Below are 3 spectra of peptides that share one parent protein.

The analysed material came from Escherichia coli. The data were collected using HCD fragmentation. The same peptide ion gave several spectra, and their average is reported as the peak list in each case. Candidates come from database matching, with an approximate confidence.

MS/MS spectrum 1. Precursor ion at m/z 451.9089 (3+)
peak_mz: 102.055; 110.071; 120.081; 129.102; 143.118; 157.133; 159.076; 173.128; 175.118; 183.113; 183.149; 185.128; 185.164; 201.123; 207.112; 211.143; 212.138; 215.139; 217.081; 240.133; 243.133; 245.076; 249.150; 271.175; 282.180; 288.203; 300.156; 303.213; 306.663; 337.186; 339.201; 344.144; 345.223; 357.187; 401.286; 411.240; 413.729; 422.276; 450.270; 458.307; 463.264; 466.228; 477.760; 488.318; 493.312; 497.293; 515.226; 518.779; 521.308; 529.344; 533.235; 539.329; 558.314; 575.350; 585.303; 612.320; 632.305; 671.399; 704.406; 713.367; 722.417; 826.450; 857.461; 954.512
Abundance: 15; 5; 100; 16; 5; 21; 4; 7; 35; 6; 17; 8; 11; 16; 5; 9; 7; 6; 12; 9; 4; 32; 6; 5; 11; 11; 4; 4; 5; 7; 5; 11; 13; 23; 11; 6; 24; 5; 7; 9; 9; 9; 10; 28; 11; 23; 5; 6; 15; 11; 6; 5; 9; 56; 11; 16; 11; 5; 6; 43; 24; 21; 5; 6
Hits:
#1 ALDEVITDGHKR, 0.99
Peaks accounted for: 102.06 (immonium E), 110.07 (immonium H), 157.13 (a2), 175.12 (y1), 185.13 (b2), 249.15 (y4²⁺), 300.16 (b3), 303.21 (y2), 306.66 (y5²⁺), 344.14 (DEV internal), 357.19 (y6²⁺), 413.73 (y7²⁺), 463.26 (y8²⁺), 497.29 (y4), 518.78 (y9-H2O²⁺), 585.30 (y10²⁺), 612.32 (y5), 713.37 (y6), 826.45 (y7)

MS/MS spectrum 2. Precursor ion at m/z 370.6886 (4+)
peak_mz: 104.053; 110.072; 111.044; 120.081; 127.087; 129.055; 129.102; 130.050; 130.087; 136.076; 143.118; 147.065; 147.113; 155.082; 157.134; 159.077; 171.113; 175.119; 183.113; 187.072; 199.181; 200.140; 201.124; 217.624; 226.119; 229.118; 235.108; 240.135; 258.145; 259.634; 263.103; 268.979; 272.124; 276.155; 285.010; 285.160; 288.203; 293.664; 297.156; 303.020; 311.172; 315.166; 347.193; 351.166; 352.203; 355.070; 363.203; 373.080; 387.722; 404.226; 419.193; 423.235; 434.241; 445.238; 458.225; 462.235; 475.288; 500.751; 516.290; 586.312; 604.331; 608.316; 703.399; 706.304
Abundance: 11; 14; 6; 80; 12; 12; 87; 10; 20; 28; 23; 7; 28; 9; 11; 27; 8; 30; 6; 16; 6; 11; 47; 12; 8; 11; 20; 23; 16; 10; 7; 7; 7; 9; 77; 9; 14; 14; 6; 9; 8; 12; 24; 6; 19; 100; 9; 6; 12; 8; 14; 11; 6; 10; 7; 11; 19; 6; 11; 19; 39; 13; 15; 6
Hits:
#1 AKDFEDAVEKAEK, 0.99
Peaks accounted for: 120.08 (immonium F), 129.10 (y1-H2O), 130.09 (y1-NH3), 147.11 (y1), 183.11 (b2-NH3), 200.14 (b2), 258.15 (y2-H2O), 276.16 (y2), 293.66 (y5-H2O²⁺), 297.16 (y8³⁺), 315.17 (b3), 347.19 (y3), 352.20 (y6²⁺), 387.72 (y7²⁺), 434.24 (a4), 445.24 (y8²⁺), 458.23 (EKAE internal), 462.24 (b4), 475.29 (y4), 500.75 (y9-H2O²⁺), 604.33 (y5), 703.40 (y6), 706.30 (b6)

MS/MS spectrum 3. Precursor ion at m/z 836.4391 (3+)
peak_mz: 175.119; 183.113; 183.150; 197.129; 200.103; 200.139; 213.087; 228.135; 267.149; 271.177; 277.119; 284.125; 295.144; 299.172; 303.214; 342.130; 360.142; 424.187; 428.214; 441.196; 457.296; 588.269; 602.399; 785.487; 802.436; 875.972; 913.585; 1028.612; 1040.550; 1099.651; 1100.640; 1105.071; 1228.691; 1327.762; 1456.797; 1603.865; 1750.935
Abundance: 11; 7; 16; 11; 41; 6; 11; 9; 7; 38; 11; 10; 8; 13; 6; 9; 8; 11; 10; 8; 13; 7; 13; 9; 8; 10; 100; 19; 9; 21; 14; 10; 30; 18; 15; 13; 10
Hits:
#1 AAGVETEVFFEVEADPTLSIVRK, 0.99
Peaks accounted for: 200.10 (b3), 213.09 (DP internal), 228.14 (AGV internal), 267.15 (FF-CO internal), 271.18 (a4), 277.12 (FE internal), 284.13 (ADP internal), 295.14 (FF internal), 299.17 (b4), 303.21 (y2), 342.13 (ETE-H2O internal), 360.14 (ETE internal), 424.19 (FFE internal), 428.21 (b5), 457.30 (y8²⁺), 602.40 (y5), 802.44 (y14²⁺), 875.97 (y15²⁺), 913.59 (y8), 1028.61 (y9), 1040.55 (y18²⁺), 1099.65 (y10), 1100.64 (y10 13C), 1105.07 (y19²⁺), 1228.69 (y11), 1327.76 (y12), 1456.80 (y13), 1603.87 (y14), 1750.94 (y15)

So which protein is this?
Bifunctional aldehyde-alcohol dehydrogenase AdhE (adhE, P0A9Q7).

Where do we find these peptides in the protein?
AKDFEDAVEKAEK (346-358), ALDEVITDGHKR (470-481), AAGVETEVFFEVEADPTLSIVRK (505-527).

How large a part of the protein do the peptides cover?
48 out of 891 residues (5%).